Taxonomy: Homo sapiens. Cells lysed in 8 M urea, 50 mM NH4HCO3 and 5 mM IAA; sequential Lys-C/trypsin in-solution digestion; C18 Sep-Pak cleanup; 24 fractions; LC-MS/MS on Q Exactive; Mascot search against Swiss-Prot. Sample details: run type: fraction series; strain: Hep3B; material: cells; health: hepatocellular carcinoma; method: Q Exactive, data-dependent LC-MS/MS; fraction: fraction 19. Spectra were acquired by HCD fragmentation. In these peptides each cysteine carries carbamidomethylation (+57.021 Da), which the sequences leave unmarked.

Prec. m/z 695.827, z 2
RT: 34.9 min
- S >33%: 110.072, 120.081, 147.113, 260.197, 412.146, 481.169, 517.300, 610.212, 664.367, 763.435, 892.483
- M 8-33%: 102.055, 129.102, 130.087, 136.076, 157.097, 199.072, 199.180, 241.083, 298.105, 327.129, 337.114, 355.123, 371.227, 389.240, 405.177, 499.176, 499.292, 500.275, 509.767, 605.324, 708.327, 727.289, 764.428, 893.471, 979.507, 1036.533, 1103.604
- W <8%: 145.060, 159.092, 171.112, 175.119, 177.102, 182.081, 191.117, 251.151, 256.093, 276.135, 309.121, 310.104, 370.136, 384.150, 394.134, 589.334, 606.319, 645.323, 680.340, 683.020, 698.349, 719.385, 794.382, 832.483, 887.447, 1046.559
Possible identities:
#1 (-17.03)-QEGGGSEVFQELK - very strong, 99%
Formula: C60H91N15O23
Monoisotopic mass: 1389.6412 Da
Organism: Homo sapiens
Order not shown by the fragments: Q1-E2
Peak labels:
| m/z | ion |
|---|---|
| 102.055 | Imm-E |
| 120.081 | Imm-F |
| 129.102 | y1-H2O |
| 130.087 | y1-NH3 |
| 145.060 | GS internal |
| 147.113 | y1 |
| 241.083 | b2 |
| 260.197 | y2 |
| 276.135 | FQ internal |
| 298.105 | b3 |
| 327.129 | a4 |
| 337.114 | b4-H2O |
| 355.123 | b4 |
| 371.227 | y3-H2O |
| 384.150 | a5 |
| 389.240 | y3 |
| 394.134 | b5-H2O |
| 405.177 | FQE internal |
| 412.146 | b5 |
| 481.169 | b6-H2O |
| 499.176 | b6 |
| 499.292 | y4-H2O |
| 500.275 | y4-NH3 |
| 509.767 | y9-H2O++ |
| 517.300 | y4 |
| 610.212 | b7-H2O |
| 664.367 | y5 |
| 727.289 | b8 |
| 763.435 | y6 |
| 892.483 | y7 |
| 979.507 | y8 |
| 1036.533 | y9 |